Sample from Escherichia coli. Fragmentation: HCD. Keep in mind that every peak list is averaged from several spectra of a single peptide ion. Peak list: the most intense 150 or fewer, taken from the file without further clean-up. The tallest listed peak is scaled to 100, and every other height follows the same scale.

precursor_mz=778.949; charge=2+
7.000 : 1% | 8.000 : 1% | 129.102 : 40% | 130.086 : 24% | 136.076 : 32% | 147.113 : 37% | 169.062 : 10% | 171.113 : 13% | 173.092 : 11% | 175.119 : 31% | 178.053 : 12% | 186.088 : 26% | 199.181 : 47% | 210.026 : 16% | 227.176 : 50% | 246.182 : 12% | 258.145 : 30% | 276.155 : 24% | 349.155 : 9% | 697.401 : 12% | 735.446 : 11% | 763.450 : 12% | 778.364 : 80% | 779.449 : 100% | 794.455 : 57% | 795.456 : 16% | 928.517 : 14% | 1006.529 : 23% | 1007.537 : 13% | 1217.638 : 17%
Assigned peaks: y1 147.113, y2 246.182, y6 697.401, y7 794.455, y11 1217.638, b2 227.176, b7 763.450, y1-H2O 129.102, y1-NH3 130.086, a2 199.181, a7 735.446, int NA 186.088, y7 iso1 795.456
Proposed peptides:
1. ILLTNAHPHNLSVK - 0.90
Mods: none
Molecular formula: C70H117N21O19
Calculated mass: 1555.8835 Da